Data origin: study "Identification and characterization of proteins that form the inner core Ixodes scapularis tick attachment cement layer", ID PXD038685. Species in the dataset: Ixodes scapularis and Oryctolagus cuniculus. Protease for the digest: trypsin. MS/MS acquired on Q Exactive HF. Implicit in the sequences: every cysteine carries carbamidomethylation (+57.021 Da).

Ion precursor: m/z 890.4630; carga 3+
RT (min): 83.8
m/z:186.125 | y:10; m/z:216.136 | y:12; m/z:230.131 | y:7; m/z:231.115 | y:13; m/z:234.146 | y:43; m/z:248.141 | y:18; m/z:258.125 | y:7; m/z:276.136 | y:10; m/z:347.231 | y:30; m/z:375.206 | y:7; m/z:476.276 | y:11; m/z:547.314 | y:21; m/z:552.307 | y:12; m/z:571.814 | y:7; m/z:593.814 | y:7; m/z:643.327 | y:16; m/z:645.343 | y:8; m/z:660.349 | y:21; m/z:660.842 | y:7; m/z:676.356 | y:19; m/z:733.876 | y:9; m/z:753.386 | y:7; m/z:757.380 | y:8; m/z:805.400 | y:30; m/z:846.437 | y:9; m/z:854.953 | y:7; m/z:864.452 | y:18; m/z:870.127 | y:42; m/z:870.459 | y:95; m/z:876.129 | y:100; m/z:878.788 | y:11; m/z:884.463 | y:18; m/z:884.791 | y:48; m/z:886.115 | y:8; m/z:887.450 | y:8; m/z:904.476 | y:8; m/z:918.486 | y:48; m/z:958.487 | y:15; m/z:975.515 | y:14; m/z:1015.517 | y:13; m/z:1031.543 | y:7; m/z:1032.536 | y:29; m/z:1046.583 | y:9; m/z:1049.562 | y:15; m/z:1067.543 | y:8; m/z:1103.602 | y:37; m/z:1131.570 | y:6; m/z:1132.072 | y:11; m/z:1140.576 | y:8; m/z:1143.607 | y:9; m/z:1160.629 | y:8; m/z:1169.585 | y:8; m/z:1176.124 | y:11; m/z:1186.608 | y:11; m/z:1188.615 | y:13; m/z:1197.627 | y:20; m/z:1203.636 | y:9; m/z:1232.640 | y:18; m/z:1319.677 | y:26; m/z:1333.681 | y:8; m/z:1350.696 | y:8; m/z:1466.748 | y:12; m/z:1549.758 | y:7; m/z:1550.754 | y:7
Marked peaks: 234.146 y2, 347.231 y3, 476.276 y4, 547.314 y5, 676.356 y6, 805.400 y7, 918.486 y8, 1046.583 y9, 1103.602 y10, 552.307 y10(2+), 1232.640 y11, 1319.677 y12, 1466.748 y13, 733.876 y13(2+), 1197.627 y21(2+), 276.136 b2, 375.206 b3, 660.349 b5, 904.476 b7, 975.515 b8, 1032.536 b9, 1203.636 b10, 1350.696 b11, 216.136 y2-18, 230.131 y4-17(2+), 1188.615 y21-18(2+), 258.125 b2-18, 643.327 b5-17, 887.450 b7-17, 958.487 b8-17, 1015.517 b9-17, 1186.608 b10-17, 593.814 b10-17(2+), 1333.681 b11-17, 1549.758 b13-17, 248.141 a2, 884.463 parent-18(3+), 884.791 parent-17(3+), 186.125 int(GK), 1550.754 b13-17 M+1
Rank 1: QFVERPFAGK[Carbamyl]FSEGKLEEAELSK [0.90]
Monoisotopic mass: 2668.3497 Da
Precursor error: +6.5 ppm
Explained intensity: 61%
Bonds covered: 18 of 22
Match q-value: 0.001
Precursor neutral mass: 2668.367 Da